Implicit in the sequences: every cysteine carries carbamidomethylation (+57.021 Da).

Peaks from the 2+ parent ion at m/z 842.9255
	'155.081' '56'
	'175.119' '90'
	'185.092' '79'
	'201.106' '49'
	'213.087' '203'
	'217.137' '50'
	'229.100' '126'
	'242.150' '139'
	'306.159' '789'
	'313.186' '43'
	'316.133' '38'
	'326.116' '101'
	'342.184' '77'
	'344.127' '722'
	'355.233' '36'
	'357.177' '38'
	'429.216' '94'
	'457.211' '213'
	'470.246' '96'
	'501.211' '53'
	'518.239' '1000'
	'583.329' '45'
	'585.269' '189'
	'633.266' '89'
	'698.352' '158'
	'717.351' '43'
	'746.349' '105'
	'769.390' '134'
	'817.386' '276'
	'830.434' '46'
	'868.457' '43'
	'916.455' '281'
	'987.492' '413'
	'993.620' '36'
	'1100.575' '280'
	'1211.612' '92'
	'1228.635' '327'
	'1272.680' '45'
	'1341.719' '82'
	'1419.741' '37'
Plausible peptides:
1. DPMIQLAVALDPDMR - 99%
Formula: C72H121N19O23S2
Precursor mass error: +2.4 ppm
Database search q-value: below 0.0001
From protein: Dipeptidyl-peptidase (MXAN_3774, Q1D5W7)
Location: 514-528
Observed mass: 1683.836 Da
Order not fixed by the main ion series: D1-P2, P12-D13
Explained peaks: 518.239 = y4 | 306.159 = y2 | 344.127 = b3 | 987.492 = y9 | 1228.635 = y11 | 916.455 = y8 | 1100.575 = y10 | 817.386 = y7 | 457.211 = b4 | 213.087 = b2 | 585.269 = b5 | 698.352 = b6 | 242.150 = internal IQ | 769.390 = b7 | 229.100 = internal PM | 746.349 = y6 | 326.116 = b3-H2O | 470.246 = internal PMIQ | 429.216 = a4 | 1211.612 = y11-NH3 | 175.119 = y1 | 633.266 = y5 | 1341.719 = y12 | 185.092 = a2 | 342.184 = internal PMI | 501.211 = y4-NH3 | 201.106 = internal PM-CO | 583.329 = internal PMIQL | 868.457 = b8 | 313.186 = internal QLA | 316.133 = a3 | 355.233 = internal IQL

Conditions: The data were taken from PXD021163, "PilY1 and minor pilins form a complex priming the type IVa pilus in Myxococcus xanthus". Species: Myxococcus xanthus DK 1622. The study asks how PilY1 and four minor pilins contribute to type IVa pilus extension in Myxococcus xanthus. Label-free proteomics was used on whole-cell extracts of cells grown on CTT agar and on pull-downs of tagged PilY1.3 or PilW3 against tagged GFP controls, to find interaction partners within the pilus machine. The protease used was trypsin. What were the spectra measured on? Q Exactive.